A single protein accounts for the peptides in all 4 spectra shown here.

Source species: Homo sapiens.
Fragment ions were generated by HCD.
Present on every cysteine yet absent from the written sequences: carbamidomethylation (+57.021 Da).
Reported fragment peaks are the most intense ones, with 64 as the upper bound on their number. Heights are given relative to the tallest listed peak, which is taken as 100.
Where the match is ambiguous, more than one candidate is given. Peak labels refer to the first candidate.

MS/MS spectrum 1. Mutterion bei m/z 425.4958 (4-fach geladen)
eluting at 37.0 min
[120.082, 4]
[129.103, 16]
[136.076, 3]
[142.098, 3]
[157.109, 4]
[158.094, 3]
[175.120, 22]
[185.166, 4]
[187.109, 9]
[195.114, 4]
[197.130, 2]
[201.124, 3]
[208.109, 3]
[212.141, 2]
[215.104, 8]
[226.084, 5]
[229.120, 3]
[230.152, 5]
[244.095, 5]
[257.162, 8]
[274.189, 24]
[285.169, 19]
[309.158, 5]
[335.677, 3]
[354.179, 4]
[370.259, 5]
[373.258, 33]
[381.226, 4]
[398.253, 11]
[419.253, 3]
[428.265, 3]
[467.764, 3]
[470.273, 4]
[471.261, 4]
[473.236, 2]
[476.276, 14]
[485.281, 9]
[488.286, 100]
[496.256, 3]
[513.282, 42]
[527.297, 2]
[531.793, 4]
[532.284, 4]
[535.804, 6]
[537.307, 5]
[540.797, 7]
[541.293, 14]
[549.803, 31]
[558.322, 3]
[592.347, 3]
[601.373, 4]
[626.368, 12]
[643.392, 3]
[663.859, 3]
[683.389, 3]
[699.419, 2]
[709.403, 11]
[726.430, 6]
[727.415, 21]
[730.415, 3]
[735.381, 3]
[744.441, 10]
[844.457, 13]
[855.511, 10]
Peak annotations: 175.120: y1 +R; 274.189: y2 +V; 373.258: y3 +V; 488.286: y4 +D; 601.373: y5 +I; 730.415: y6 +E; 844.457: y7 +N; 537.307: y9^2+ +TK; 285.169: b2 +RQ; 398.253: b3 +L; 513.282: b4 +D; 626.368: b5 +L; 727.415: b6 +T; 855.511: b7 +K; 485.281: b8^2+ +N; 549.803: b9^2+ +E; 663.859: b11^2+ +ID; 157.109: y1-H2O; 158.094: y1-NH3; 257.162: y2-NH3; 470.273: y4-H2O; 471.261: y4-NH3; 381.226: b3-NH3; 496.256: b4-NH3; 709.403: b6-H2O; 419.253: b7-H2O^2+; 476.276: b8-H2O^2+; 540.797: b9-H2O^2+; 541.293: b9-NH3^2+; 370.259: a3; 699.419: a6; 187.109: internal DV-CO; 201.124: internal LD-CO; 212.141: internal TK-H2O; 215.104: internal DV; 226.084: internal NE-H2O; 229.120: internal LD; 230.152: internal TK; 244.095: internal NE; 473.236: internal TKNE
ID: RQLDLTKNEIDVVR (prob. 0.99)

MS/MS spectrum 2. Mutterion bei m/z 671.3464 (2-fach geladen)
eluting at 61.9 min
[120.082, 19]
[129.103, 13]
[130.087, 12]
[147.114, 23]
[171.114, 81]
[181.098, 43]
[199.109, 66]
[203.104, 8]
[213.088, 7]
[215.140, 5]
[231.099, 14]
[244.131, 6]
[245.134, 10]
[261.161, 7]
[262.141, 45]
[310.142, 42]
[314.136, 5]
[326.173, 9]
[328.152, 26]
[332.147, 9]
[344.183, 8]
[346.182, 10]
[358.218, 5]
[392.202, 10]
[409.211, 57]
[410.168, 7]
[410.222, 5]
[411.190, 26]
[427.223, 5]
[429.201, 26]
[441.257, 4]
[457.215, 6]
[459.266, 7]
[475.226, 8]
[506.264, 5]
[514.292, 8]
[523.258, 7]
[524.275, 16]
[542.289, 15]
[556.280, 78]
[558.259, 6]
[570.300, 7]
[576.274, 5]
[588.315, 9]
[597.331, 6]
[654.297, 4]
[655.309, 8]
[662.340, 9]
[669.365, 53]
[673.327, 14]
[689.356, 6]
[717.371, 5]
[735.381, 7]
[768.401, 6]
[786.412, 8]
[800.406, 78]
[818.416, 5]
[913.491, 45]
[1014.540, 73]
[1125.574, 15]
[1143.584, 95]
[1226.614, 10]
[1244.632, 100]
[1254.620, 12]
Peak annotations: 147.114: y1 +K; 262.141: y2 +D; 409.211: y3 +F; 556.280: y4 +F; 669.365: y5 +L; 800.406: y6 +M; 913.491: y7 +L; 1014.540: y8 +T; 1143.584: y9 +E; 1244.632: y10 +T; 199.109: b2 +PT; 328.152: b3 +E; 429.201: b4 +T; 542.289: b5 +L; 673.327: b6 +M; 786.412: b7 +L; 129.103: y1-H2O; 130.087: y1-NH3; 244.131: y2-H2O; 1125.574: y9-H2O; 1226.614: y10-H2O; 181.098: b2-H2O; 310.142: b3-H2O; 411.190: b4-H2O; 524.275: b5-H2O; 768.401: b7-H2O; 171.114: a2; 514.292: a5; 662.340: p-H2O^2+; 203.104: internal TE-CO; 213.088: internal TE-H2O; 215.140: internal TL; 231.099: internal TE; 245.134: internal LM; 261.161: internal LF; 314.136: internal TET-H2O; 326.173: internal ETL-H2O; 332.147: internal TET; 344.183: internal ETL; 346.182: internal TLM; 358.218: internal LML; 392.202: internal MLF; 459.266: internal TLML; 475.226: internal ETLM; 523.258: internal LFFD; 120.082: imm(F)
ID: PTETLMLFFDK (prob. 0.99)

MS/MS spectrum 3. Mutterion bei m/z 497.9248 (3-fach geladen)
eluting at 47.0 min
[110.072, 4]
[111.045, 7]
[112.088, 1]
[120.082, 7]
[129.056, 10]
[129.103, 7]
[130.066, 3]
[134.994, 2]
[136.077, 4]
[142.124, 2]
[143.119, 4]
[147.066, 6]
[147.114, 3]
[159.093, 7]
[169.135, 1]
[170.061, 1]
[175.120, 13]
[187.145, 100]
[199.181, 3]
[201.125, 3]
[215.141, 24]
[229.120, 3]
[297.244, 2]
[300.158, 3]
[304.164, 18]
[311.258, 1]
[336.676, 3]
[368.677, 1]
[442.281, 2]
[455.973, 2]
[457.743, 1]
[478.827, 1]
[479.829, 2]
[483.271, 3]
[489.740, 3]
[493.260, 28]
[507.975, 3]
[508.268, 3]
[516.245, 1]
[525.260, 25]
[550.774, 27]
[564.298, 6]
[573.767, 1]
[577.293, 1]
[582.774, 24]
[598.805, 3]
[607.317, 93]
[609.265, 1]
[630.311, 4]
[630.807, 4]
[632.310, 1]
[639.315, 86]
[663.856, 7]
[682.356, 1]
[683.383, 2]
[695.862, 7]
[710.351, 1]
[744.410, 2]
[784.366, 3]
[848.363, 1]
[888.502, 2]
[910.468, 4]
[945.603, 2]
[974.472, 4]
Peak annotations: 175.120: y1 +R; 304.164: y2 +E; 368.677: y5^2+ +RM[+15.9949]E; 489.740: y7^2+ +LE; 525.260: y8^2+ +A; 582.774: y9^2+ +D; 639.315: y10^2+ +L; 695.862: y11^2+ +L; 215.141: b2 +TL; 516.245: y4-CH4SO; 336.676: y5-CH4SO^2+; 848.363: y6-NH3; 457.743: y7-CH4SO^2+; 493.260: y8-CH4SO^2+; 550.774: y9-CH4SO^2+; 573.767: y9-H2O^2+; 607.317: y10-CH4SO^2+; 630.311: y10-H2O^2+; 630.807: y10-NH3^2+; 663.856: y11-CH4SO^2+; 187.145: a2; 201.125: internal LD-CO; 229.120: internal LD; 300.158: internal LDA; 112.088: imm(R-NH3)
ID: TLLDALERM[+15.9949]EER (prob. 0.99)

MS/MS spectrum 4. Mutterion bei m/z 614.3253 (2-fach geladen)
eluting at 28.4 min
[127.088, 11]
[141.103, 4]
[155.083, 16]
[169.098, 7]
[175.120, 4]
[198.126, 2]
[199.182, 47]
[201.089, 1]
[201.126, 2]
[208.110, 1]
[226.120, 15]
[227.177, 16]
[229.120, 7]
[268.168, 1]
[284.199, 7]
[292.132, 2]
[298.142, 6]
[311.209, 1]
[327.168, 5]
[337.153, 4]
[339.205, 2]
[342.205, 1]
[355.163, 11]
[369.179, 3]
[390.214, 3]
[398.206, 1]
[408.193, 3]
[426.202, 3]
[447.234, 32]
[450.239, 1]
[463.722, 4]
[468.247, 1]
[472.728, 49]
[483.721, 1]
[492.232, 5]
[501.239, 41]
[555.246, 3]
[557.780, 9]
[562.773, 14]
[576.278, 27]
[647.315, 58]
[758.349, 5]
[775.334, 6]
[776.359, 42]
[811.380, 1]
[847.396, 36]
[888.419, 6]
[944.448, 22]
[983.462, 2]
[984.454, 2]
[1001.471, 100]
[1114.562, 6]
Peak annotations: 175.120: y1 +R; 390.214: y3 +SQ; 447.234: y4 +G; 576.278: y5 +E; 647.315: y6 +A; 776.359: y7 +E; 847.396: y8 +A; 944.448: y9 +P; 472.728: y9^2+; 1001.471: y10 +G; 501.239: y10^2+; 1114.562: y11 +L; 557.780: y11^2+; 227.177: b2 +LL; 284.199: b3 +G; 758.349: y7-H2O; 463.722: y9-H2O^2+; 983.462: y10-H2O; 984.454: y10-NH3; 492.232: y10-H2O^2+; 199.182: a2; 127.088: internal GP-CO; 141.103: internal PA-CO; 155.083: internal GP; 169.098: internal PA; 201.089: internal AE; 226.120: internal GPA; 268.168: internal LGP; 298.142: internal PAE; 339.205: internal LGPA; 355.163: internal GPAE; 369.179: internal PAEA; 555.246: internal PAEAEG
ID: LLGPAEAEGSQR (prob. 0.99)

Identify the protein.
Tumor necrosis factor receptor superfamily member 10A (TNFRSF10A, O00220).

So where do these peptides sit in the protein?
LLGPAEAEGSQR (337-348), PTETLMLFFDK (360-370), RQLDLTKNEIDVVR (385-398), TLLDALERMEER (427-438).

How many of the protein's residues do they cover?
The peptides include 49 of the 468 residues of the protein (10%).